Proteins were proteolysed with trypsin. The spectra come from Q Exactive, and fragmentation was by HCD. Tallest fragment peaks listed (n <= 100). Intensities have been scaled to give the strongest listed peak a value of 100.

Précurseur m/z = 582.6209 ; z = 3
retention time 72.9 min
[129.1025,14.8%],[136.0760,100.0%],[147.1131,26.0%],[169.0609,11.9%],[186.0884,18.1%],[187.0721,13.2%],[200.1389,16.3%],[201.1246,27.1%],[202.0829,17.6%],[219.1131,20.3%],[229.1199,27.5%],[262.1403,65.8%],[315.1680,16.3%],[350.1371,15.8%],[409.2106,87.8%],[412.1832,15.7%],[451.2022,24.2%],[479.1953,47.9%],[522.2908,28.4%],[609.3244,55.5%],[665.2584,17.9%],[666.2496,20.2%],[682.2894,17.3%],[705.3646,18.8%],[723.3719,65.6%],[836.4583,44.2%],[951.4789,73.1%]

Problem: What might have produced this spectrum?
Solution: EGYFANIDINSLFDK - 99%

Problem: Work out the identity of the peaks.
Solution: y1-18 129.1025 | imm. Y 136.0760 | y1 147.1131 | b2-18 169.0609 | internal AN 186.0884 | b2 187.0721 | internal SL 201.1246 | internal NS 202.0829 | internal FA 219.1131 | internal ID 229.1199 | y2 262.1403 | internal INS 315.1680 | b3 350.1371 | y3 409.2106 | b4-18 479.1953 | y4 522.2908 | y5 609.3244 | b6-17 665.2584 | b6 682.2894 | y6-18 705.3646 | y6 723.3719 | y7 836.4583 | y8 951.4789

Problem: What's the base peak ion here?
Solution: The peak at m/z 136.0760 is the ion imm. Y, which here means the immonium ion of tyrosine.

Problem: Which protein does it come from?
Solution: PH domain-containing protein DDB_G0275795 (DDB_G0275795, Q1ZXL0), residues 772 to 786.